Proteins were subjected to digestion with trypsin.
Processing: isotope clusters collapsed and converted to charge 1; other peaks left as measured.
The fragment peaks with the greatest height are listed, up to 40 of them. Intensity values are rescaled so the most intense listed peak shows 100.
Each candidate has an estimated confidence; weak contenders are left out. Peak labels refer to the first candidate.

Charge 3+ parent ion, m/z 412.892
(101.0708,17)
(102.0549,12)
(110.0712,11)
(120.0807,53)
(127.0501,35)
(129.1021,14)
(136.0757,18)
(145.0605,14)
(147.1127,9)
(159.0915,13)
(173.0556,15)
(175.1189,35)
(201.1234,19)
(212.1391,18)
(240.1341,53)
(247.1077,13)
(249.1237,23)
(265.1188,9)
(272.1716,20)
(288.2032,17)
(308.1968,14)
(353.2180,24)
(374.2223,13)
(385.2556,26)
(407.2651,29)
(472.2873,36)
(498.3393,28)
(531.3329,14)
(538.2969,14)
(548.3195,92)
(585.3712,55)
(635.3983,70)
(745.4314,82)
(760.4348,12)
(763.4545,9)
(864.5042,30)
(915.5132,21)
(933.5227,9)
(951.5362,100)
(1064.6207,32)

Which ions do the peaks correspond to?
101.0708 imm Q; 110.0712 imm H; 145.0605 a2; 173.0556 b2; 175.1189 y1; 272.1716 y2; 385.2556 y3; 498.3393 y4; 635.3983 y5; 763.4545 y6; 864.5042 y7; 933.5227 y8-H2O; 951.5362 y8; 1064.6207 y9

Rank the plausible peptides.
GDLSTQHILPR [0.90]

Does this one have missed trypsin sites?
It has none.

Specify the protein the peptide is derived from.
Nuclear pore complex protein Nup155 (LOC104249584, A0A1U7Z059, Nicotiana sylvestris), residues 522 to 532 (not unique: other genes encoding it, 4).